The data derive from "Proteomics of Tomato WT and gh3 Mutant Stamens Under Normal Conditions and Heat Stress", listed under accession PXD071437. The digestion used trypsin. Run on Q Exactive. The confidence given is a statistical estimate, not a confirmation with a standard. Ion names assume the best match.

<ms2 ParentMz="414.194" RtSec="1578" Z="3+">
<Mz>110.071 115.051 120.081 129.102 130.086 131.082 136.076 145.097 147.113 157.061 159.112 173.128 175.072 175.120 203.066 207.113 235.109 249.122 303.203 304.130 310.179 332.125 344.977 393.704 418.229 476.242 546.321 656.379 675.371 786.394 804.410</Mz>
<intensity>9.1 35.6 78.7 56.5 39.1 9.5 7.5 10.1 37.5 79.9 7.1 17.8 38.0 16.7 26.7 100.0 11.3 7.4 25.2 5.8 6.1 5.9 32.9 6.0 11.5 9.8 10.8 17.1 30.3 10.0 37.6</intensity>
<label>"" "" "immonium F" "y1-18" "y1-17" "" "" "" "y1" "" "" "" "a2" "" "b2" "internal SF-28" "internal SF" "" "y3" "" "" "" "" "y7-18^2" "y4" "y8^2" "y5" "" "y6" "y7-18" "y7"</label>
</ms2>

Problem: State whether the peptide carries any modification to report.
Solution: Nope.

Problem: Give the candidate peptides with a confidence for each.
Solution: SDSFEEKDGVK (very strong, 99%)

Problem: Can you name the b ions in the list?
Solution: b2.

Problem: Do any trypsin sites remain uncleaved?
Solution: 1 missed, following K7.

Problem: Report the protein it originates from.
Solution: Phospho-2-dehydro-3-deoxyheptonate aldolase 2, chloroplastic (P37216), residues 202 to 212; it is shared, with other genes numbering 1.

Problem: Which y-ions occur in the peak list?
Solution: y1, y3, y4, y5, y6, y7 and y8.